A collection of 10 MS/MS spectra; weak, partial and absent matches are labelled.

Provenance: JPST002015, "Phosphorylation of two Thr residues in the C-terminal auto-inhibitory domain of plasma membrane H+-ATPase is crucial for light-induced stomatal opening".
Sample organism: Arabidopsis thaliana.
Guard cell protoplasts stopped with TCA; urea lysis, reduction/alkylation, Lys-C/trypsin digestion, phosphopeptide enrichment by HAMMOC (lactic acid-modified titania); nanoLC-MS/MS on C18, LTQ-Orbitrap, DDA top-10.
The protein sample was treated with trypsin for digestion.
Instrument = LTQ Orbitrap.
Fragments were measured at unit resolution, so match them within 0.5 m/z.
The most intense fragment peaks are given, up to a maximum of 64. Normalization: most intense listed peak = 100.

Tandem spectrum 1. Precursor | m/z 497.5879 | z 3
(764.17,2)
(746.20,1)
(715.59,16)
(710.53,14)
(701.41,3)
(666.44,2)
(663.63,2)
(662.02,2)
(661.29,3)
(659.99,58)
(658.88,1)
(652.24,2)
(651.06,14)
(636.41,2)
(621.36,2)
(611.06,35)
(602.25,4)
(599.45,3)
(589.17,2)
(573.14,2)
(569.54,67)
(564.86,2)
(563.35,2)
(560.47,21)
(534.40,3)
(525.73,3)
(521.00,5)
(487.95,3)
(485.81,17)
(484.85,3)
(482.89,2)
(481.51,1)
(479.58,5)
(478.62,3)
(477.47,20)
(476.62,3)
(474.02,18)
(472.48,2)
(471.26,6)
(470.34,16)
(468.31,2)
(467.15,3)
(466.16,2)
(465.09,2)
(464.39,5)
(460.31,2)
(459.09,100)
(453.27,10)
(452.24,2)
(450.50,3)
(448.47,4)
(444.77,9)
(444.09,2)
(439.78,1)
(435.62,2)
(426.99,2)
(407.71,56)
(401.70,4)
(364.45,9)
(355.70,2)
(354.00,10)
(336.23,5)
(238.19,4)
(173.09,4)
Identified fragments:
470.34	y4
599.45	y5
364.45	y6++
521.00	y9++
569.54	y10++
659.99	y11++
710.53	y12++
474.02	y12+++
173.09	b2
354.00	b3
453.27	y4-NH3
611.06	y11-H3PO4++
651.06	y11-H2O++
407.71	y11-H3PO4+++
666.44	b7-H3PO4
471.26	y4 isotope
Suggested sequence: ATT[Phospho]PTPDKEPLLK [98%]
Theoretical neutral mass: 1489.7429 Da
Precursor error: -0.7 ppm
Bonds covered: 7 of 12

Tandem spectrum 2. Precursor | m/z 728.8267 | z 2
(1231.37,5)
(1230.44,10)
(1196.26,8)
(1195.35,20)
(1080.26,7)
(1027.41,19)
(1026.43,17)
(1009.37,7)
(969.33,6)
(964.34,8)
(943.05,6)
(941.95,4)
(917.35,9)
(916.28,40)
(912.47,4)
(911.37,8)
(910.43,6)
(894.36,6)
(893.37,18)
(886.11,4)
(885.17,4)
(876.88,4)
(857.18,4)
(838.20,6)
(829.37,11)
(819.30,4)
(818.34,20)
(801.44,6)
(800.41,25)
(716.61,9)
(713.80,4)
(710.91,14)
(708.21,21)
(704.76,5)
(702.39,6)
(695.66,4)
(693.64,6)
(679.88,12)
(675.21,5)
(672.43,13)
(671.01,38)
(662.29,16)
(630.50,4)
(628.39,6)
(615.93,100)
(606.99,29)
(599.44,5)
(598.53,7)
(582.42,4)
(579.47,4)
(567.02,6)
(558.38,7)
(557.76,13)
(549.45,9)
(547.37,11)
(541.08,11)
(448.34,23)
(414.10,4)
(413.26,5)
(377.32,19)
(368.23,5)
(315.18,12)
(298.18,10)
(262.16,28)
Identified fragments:
262.16	y2
377.32	y3
448.34	y4
547.37	y5
662.29	y6
829.37	y7
916.28	y8
1230.44	y10
615.93	y10++
672.43	y11++
413.26	b3
541.08	b4
628.39	b5
910.43	b7
1009.37	b8
1195.35	b10
818.34	y8-H3PO4
1026.43	y9-H2O
1027.41	y9-NH3
893.37	b7-NH3
911.37	b8-H3PO4
679.88	p-H3PO4++
819.30	y8-H3PO4 isotope
894.36	b7-NH3 isotope
912.47	b8-H3PO4 isotope
917.35	y8 isotope
1196.26	b10 isotope
1231.37	y10 isotope
Suggested sequence: LLWQSS[Phospho]DVADSR [98%]
Theoretical neutral mass: 1455.6395 Da
Precursor error: -0.5 ppm
Bonds covered: 10 of 11

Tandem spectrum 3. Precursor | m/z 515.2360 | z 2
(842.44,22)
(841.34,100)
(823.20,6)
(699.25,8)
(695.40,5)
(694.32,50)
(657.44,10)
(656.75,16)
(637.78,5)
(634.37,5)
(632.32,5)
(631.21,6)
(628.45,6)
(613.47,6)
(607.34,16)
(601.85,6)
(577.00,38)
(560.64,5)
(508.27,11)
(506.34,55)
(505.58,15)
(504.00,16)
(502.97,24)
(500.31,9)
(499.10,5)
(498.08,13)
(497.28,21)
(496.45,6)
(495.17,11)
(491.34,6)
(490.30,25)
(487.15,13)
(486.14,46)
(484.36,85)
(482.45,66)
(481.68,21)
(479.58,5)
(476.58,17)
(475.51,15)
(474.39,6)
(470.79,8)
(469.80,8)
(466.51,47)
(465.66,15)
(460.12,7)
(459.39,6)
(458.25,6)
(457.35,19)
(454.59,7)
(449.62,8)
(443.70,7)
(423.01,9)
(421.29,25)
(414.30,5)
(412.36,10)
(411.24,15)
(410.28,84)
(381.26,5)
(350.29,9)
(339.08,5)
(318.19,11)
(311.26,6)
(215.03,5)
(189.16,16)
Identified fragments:
411.24	y3
508.27	y4
607.34	y5
694.32	y6
841.34	y7
421.29	y7++
189.16	b2
410.28	y4-H3PO4
490.30	y4-H2O
318.19	b3-H2O
466.51	p-H3PO4++
506.34	p-H2O++
491.34	y4-H2O isotope
695.40	y6 isotope
842.44	y7 isotope
Suggested sequence: TSFSVPS[Phospho]PK [95%]
Theoretical neutral mass: 1028.4580 Da
Precursor error: -0.5 ppm
Bonds covered: 5 of 8

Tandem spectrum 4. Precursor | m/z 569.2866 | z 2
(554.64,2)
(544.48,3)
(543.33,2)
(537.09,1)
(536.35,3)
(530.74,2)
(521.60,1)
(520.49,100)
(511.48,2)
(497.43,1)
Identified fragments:
543.33	b5
520.49	p-H3PO4++
Suggested sequence: RVTGEPALS[Phospho]K [60%]; else other [40%]

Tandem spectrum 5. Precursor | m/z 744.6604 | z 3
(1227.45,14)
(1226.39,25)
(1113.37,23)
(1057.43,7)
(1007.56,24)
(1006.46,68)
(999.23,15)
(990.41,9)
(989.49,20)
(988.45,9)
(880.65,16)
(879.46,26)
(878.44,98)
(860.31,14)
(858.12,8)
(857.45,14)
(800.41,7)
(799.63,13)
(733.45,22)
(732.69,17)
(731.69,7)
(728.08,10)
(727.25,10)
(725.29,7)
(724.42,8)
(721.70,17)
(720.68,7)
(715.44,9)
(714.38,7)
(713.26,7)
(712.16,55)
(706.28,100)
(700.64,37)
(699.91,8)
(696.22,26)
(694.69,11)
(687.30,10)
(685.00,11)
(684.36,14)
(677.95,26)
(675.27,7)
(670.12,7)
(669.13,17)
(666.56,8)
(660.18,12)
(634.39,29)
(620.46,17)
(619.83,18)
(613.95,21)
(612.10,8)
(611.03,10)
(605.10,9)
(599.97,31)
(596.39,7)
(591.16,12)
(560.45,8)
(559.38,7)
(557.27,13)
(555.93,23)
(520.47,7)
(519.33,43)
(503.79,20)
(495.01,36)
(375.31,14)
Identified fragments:
519.33	y5
634.39	y6
878.44	y8
1006.46	y9
503.79	y9++
560.45	y10++
559.38	b5
1113.37	b10
557.27	b10++
613.95	b11++
677.95	b12++
857.45	b15++
988.45	y9-H2O
989.49	y9-NH3
715.44	b7-H3PO4
733.45	b13-H2O++
375.31	y3 or y7++
712.16	p-H3PO4+++
520.47	y5 isotope
879.46	y8 isotope
990.41	y9-NH3 isotope
1007.56	y9 isotope
Suggested sequence: LKTESS[Phospho]SADNIQEDDGSSLR [40%]; else LKTESSS[Phospho]ADNIQEDDGSSLR [35%]; else LKTES[Phospho]SSADNIQEDDGSSLR [15%]; else LKT[Phospho]ESSSADNIQEDDGSSLR [5%]
The fragments leave the site open.

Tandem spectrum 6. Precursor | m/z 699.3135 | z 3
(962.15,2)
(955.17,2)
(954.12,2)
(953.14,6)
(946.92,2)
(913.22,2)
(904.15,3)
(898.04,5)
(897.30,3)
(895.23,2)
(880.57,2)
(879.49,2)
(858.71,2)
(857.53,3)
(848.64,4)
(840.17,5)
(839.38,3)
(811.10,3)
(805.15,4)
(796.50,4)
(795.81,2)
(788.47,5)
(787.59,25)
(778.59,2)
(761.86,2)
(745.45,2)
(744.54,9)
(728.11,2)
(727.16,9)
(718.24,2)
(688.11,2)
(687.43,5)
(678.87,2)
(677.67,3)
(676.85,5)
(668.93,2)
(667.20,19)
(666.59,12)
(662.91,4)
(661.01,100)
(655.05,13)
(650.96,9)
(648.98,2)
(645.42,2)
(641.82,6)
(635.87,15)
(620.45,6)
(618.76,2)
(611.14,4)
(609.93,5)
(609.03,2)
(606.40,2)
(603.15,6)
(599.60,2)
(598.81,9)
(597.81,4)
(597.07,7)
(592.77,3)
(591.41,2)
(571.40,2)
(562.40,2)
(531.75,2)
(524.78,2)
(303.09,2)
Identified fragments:
645.42	y6
744.54	y7
857.53	y8
609.93	y11++
727.16	y13++
962.15	y17++
620.45	b10++
676.85	b11++
650.96	b17+++
805.15	y15-H3PO4++
635.87	y17-H2O+++
598.81	y16+++ or b15+++
666.59	p-H3PO4+++
745.45	y7 isotope
858.71	y8 isotope
Suggested sequence: [Acetyl]-MESSS[Phospho]PHHSHIVEVNVGK [75%]; else [Acetyl]-MESS[Phospho]SPHHSHIVEVNVGK [10%]; else [Acetyl]-MESSSPHHS[Phospho]HIVEVNVGK [5%]; else [Acetyl]-MES[Phospho]SSPHHSHIVEVNVGK [5%]
The fragments leave the site open.
Taxon: Arabidopsis thaliana

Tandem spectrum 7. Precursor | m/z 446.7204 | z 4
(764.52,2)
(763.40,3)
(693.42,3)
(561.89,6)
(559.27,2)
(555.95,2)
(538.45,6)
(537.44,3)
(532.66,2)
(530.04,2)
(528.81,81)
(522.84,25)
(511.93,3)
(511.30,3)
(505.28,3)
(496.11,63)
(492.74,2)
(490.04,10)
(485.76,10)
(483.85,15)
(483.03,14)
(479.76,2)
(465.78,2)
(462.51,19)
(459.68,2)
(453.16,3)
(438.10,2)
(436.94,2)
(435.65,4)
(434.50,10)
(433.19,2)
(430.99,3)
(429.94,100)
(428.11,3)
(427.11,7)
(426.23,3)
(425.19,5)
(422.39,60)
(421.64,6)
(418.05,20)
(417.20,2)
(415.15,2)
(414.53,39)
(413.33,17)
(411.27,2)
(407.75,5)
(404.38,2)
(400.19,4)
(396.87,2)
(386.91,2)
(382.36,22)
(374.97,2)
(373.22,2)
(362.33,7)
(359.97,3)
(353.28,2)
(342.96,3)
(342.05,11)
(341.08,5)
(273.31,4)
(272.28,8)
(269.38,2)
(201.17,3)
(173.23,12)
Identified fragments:
272.28	y2
400.19	y3
763.40	y6
413.33	b4-H3PO4
429.94	b11-H3PO4+++
462.51	b8-H3PO4++ or b11+++
422.39	p-H3PO4++++
Suggested sequence: T[Phospho]VETRPRTPEHQPR [45%]; else TVETRPRT[Phospho]PEHQPR [30%]; else TVET[Phospho]RPRTPEHQPR [20%]
The fragments leave the site open.

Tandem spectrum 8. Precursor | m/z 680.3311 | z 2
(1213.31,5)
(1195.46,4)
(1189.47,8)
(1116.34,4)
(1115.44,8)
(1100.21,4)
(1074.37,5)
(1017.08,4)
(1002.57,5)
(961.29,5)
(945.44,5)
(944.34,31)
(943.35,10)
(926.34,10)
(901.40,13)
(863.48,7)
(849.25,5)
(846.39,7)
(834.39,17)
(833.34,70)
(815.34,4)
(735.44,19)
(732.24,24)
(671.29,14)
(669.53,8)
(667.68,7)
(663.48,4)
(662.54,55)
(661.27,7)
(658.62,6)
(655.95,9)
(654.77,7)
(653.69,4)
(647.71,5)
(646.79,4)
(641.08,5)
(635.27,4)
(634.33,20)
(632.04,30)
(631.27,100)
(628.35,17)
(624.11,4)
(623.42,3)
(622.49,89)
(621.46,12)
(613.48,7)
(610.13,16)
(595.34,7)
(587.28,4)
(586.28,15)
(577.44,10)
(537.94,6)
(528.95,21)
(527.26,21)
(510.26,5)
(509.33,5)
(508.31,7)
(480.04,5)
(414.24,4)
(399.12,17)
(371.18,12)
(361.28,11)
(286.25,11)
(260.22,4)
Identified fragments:
260.22	y2
361.28	y3
508.31	y4
732.24	y6
833.34	y7
961.29	y8
1074.37	y9
537.94	y9++
1189.47	y10
595.34	y10++
286.25	b3
399.12	b4
527.26	b5
628.35	b6
577.44	y5-H3PO4
634.33	y6-H3PO4
735.44	y7-H3PO4
815.34	y7-H2O
863.48	y8-H3PO4
943.35	y8-H2O
944.34	y8-NH3
528.95	y9-H2O++
586.28	y10-H2O++
610.13	b6-H2O
901.40	b9-H3PO4
1002.57	b10-H3PO4
1115.44	b11-H3PO4
1195.46	b11-H2O
371.18	a4
631.27	p-H3PO4++
671.29	p-H2O++
635.27	y6-H3PO4 isotope
945.44	y8-NH3 isotope
1116.34	b11-H3PO4 isotope
Suggested sequence: GLDLQTGS[Phospho]FTLK [99%]
Theoretical neutral mass: 1358.6483 Da
Precursor error: -0.5 ppm
Bonds covered: 8 of 11

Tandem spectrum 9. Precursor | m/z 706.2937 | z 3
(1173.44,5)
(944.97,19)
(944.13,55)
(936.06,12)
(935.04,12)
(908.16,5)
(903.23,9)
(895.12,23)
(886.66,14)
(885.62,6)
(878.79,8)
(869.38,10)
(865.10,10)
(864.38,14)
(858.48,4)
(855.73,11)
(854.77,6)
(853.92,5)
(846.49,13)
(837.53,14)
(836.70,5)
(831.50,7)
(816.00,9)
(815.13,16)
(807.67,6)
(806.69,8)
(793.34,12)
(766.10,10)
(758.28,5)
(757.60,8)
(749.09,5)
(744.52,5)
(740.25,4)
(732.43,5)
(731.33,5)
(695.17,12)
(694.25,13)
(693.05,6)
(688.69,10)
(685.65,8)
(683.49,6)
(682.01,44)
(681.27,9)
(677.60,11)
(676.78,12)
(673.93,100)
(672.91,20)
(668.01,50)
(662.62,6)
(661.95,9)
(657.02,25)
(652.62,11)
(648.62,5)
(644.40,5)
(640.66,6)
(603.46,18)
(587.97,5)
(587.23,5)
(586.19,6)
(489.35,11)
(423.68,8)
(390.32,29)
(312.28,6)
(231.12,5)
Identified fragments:
390.32	y4
489.35	y5
603.46	y6
732.43	y7
846.49	y8
793.34	y14++
886.66	y16++
944.13	y17++
672.91	y18+++
231.12	b2
815.13	b14++
864.38	b15++
908.16	b16++
694.25	y13-H3PO4++
837.53	y16-H3PO4++
1173.44	b11-H3PO4
644.40	b12-H3PO4++
766.10	b14-H3PO4++
673.93	p-H3PO4+++
Suggested sequence: TEDGETKDDS[Phospho]INENVSAGR [60%]; else TEDGET[Phospho]KDDSINENVSAGR [35%]
The fragments leave the site open.

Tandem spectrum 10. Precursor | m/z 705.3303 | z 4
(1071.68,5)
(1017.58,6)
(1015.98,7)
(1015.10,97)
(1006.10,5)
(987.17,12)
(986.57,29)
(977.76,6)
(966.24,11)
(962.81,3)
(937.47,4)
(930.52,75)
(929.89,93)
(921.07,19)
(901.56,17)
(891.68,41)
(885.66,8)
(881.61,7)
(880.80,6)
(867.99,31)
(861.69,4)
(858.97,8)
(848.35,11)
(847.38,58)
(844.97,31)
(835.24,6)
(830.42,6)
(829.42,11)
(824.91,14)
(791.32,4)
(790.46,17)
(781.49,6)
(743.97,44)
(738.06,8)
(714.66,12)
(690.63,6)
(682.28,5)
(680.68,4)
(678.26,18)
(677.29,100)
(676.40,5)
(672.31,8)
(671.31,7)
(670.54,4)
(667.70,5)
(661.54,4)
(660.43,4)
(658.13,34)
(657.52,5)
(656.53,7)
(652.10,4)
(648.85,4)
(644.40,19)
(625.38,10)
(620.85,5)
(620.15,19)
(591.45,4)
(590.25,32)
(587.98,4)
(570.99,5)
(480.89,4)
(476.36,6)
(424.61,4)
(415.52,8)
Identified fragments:
590.25	y5
677.29	y6
790.46	y7
847.38	y8
1017.58	y10
844.97	b14++
901.56	b15++
929.89	b16++
986.57	b17++
658.13	b17+++
1015.10	b18++
1071.68	b19++
714.66	b19+++
743.97	b20+++
824.91	b22+++
867.99	b23+++
891.68	b24+++
829.42	y8-H2O
570.99	b10-H3PO4++
880.80	b16-H3PO4++
921.07	b16-H2O++
937.47	b17-H3PO4++
966.24	b18-H3PO4++
858.97	b24-H3PO4+++ or y23+++
591.45	y5 isotope
678.26	y6 isotope
791.32	y7 isotope
848.35	y8 isotope
Suggested sequence: DKKEDDNVT[Phospho]ITGYELGLGLSNEEAK [75%]; else DKKEDDNVTIT[Phospho]GYELGLGLSNEEAK [15%]; else DKKEDDNVTITGY[Phospho]ELGLGLSNEEAK [5%]
The fragments leave the site open.
Taxon: Arabidopsis thaliana